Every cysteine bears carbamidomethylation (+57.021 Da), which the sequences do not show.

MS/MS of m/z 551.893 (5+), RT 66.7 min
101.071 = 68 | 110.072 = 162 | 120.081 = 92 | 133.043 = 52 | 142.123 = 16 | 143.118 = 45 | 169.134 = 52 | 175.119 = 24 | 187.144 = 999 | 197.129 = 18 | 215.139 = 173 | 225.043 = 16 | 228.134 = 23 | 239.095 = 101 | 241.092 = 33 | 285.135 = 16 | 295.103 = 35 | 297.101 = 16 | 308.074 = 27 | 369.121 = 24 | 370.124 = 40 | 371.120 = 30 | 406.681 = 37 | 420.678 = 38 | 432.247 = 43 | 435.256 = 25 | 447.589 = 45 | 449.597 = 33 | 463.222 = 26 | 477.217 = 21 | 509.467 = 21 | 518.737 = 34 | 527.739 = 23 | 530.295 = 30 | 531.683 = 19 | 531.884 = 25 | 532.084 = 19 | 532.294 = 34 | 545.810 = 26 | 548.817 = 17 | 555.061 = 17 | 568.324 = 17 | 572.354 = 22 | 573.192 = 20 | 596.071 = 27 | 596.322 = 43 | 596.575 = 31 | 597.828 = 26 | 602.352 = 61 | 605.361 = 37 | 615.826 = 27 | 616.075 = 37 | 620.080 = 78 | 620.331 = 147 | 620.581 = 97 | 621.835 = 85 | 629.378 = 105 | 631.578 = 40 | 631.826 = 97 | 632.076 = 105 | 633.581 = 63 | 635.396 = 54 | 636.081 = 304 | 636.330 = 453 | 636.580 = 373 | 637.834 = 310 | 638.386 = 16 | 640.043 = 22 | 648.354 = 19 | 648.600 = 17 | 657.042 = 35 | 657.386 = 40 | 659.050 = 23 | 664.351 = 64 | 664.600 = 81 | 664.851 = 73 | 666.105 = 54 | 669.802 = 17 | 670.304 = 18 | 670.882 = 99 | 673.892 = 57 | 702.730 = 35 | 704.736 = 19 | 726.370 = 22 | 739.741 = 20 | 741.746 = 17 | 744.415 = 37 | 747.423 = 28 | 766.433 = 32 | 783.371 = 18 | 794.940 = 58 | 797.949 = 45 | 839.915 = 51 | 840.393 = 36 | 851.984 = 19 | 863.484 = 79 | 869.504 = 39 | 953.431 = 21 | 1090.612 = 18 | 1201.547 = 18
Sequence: TLCM[Oxidation]QHGPLITFHLNLPHGNALVR [0.99]
Modifications: oxidation on M4; Calculated monoisotopic mass: 2754.4210 Da; Matched intensity: 38%; Backbone bonds with an ion: 15 of 23; Protein's organism: Homo sapiens; Precursor neutral mass: 2754.429 Da
Peaks accounted for:
m/z 101.071: imm. Q
m/z 110.072: imm. H
m/z 120.081: imm. F
m/z 133.043: imm. C(cam)
m/z 175.119: y1
m/z 187.144: a2
m/z 197.129: b2-18
m/z 215.139: b2
m/z 432.247: y8^2
m/z 447.589: y12^3
m/z 518.737: b9-18^2
m/z 527.739: b9^2
m/z 530.295: y14^3
m/z 531.683: y23^5
m/z 531.884: y23^5 isotope
m/z 532.084: y23^5 2nd isotope
m/z 545.810: y10^2
m/z 572.354: y5
m/z 573.192: internal-CM[Oxidation]QH
m/z 602.352: y11^2
m/z 629.378: y6
m/z 657.042: y18^3
m/z 670.882: y12^2
m/z 702.730: y19^3
m/z 744.415: y13^2
m/z 766.433: y7
m/z 794.940: y14^2
m/z 863.484: y8
m/z 1090.612: y10

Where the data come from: Species sampled: Homo sapiens. Conditions of this sample: strain: Jurkat; extract: K-GG peptide immunoprecipitation; method: SILAC triple labelling (light/medium/heavy), basic reversed-phase fractionation; fraction: basic reversed-phase fraction 4. Protease used: trypsin. Fragmentation method: HCD.